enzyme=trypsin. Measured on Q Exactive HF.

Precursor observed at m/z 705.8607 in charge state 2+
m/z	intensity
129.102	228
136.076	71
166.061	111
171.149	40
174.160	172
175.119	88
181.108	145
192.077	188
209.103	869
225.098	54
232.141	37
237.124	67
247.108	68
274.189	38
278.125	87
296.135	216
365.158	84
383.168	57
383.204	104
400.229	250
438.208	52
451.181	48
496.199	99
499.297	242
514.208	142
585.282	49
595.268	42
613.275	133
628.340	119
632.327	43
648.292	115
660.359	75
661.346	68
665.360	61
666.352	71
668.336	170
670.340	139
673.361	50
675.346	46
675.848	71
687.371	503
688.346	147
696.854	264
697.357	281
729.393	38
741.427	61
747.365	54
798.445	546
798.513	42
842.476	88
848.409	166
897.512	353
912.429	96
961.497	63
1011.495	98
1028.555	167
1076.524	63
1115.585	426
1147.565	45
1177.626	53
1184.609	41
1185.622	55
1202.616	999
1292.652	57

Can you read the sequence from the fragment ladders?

Precursor at m/z 705.8607 and 2+, hence neutral mass 1409.707 Da.

y-ion ladder, read starting at the C-terminus, from H2O plus a proton (19.018):
y1 175.119: +156.101 = R
y3 400.229: +225.110 = tentatively P + Q, order unknown
y4 499.297: +99.068 = V
y5 628.340: +129.043 = E
y6 741.427: +113.087 = L/I
y7 798.445: +57.018 = G
y8 897.512: +99.067 = V
y9 1028.555: +131.043 = M
y10 1115.585: +87.030 = S
y11 1202.616: +87.031 = S
From the end of the y ladder to the whole peptide (MH+): 208.10 = tentatively A + H, order unknown

b series read N-terminus first; origin at a proton (1.007):
b2 209.103: +208.096 = tentatively A + H, order unknown
b3 296.135: +87.032 = S
b4 383.168: +87.033 = S
b5 514.208: +131.040 = M
b6 613.275: +99.067 = V
b 912.429: +299.154 = tentatively L/I + W, order unknown
b 1011.495: +99.066 = V
From the final b ion to the full peptide (MH+, water subtracted): 381.21 = a stretch that the mass alone does not identify

These singly charged ions give only part of the sequence: <gap 208.096>SSMVGLEV<gap 225.110>R. Leu and Ile weigh the same, so both are written L.

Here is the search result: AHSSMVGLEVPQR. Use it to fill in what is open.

- AH: calculated 208.096, observed 208.096
- PQ: calculated 225.111, observed 225.110
Its calculated mass is 1409.709 Da, and the precursor gives 1409.707.

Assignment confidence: 99%
What each peak is: 1202.616 = y11, 209.103 = b2, 798.445 = y7, 1115.585 = y10, 897.512 = y8, 697.357 = precursor-H2O 2+ 13C, 696.854 = precursor-H2O 2+, 400.229 = y3, 499.297 = y4, 296.135 = b3, 1028.555 = y9, 181.108 = a2, 514.208 = b5, 670.340 = y12 2+, 613.275 = b6, 628.340 = y5, 383.204 = y3-NH3, 496.199 = b5-H2O, 1011.495 = b10, 912.429 = b9, 175.119 = y1, 278.125 = b3-H2O, 365.158 = b4-H2O, 741.427 = y6, 383.168 = b4, 1185.622 = y11-H2O 13C, 225.098 = HS internal, 585.282 = a6, 595.268 = b6-H2O, 1184.609 = y11-H2O